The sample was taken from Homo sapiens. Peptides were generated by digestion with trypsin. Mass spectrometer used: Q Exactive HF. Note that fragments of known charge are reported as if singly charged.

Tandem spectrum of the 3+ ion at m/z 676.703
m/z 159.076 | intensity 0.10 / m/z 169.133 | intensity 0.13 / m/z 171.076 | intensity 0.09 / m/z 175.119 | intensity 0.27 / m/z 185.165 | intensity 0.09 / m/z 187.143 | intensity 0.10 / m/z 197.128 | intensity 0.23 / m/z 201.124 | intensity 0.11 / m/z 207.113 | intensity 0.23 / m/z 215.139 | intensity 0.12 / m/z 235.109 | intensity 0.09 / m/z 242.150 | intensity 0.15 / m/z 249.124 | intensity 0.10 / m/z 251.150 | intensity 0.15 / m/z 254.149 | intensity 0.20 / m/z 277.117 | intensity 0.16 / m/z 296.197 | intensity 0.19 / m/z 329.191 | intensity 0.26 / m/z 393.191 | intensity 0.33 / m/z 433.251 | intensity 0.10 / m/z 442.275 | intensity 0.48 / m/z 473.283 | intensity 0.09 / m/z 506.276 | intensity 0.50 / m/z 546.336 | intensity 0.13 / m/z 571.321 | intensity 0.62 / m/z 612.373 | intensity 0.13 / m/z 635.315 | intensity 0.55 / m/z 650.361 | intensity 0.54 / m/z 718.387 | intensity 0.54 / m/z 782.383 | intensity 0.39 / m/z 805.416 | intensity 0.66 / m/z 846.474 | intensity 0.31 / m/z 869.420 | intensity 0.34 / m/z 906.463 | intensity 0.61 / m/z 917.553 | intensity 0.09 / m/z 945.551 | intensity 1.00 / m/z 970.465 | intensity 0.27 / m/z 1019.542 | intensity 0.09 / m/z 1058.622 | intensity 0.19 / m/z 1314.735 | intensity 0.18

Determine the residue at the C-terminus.
The residue is arginine (R).

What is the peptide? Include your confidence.
GTLQIHPVVITSFEIAM[Oxidation]R [very high]

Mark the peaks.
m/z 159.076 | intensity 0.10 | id b2 / m/z 169.133 | intensity 0.13 | id int PV-CO / m/z 171.076 | intensity 0.09 | id unassigned / m/z 175.119 | intensity 0.27 | id y1 / m/z 185.165 | intensity 0.09 | id unassigned / m/z 187.143 | intensity 0.10 | id int TL-CO / m/z 197.128 | intensity 0.23 | id int PV / m/z 201.124 | intensity 0.11 | id unassigned / m/z 207.113 | intensity 0.23 | id int SF-CO / m/z 215.139 | intensity 0.12 | id int TL / m/z 235.109 | intensity 0.09 | id int SF / m/z 242.150 | intensity 0.15 | id int LQ / m/z 249.124 | intensity 0.10 | id int FE-CO / m/z 251.150 | intensity 0.15 | id int IH / m/z 254.149 | intensity 0.20 | id b3-H2O / m/z 277.117 | intensity 0.16 | id int FE / m/z 296.197 | intensity 0.19 | id int PVV / m/z 329.191 | intensity 0.26 | id y3-CH4SO / m/z 393.191 | intensity 0.33 | id y3 / m/z 433.251 | intensity 0.10 | id unassigned / m/z 442.275 | intensity 0.48 | id y4-CH4SO / m/z 473.283 | intensity 0.09 | id b9++ / m/z 506.276 | intensity 0.50 | id y4 / m/z 546.336 | intensity 0.13 | id unassigned / m/z 571.321 | intensity 0.62 | id y5-CH4SO / m/z 612.373 | intensity 0.13 | id unassigned / m/z 635.315 | intensity 0.55 | id y5 / m/z 650.361 | intensity 0.54 | id b6 / m/z 718.387 | intensity 0.54 | id y6-CH4SO / m/z 782.383 | intensity 0.39 | id y6 / m/z 805.416 | intensity 0.66 | id y7-CH4SO / m/z 846.474 | intensity 0.31 | id b8 / m/z 869.420 | intensity 0.34 | id y7 / m/z 906.463 | intensity 0.61 | id y8-CH4SO / m/z 917.553 | intensity 0.09 | id a9 / m/z 945.551 | intensity 1.00 | id b9 / m/z 970.465 | intensity 0.27 | id y8 / m/z 1019.542 | intensity 0.09 | id unassigned / m/z 1058.622 | intensity 0.19 | id b10 / m/z 1314.735 | intensity 0.18 | id y12-CH4SO

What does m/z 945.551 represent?
m/z 945.551 = b9; the first 9 residues (GTLQIHPVV), charge 1+.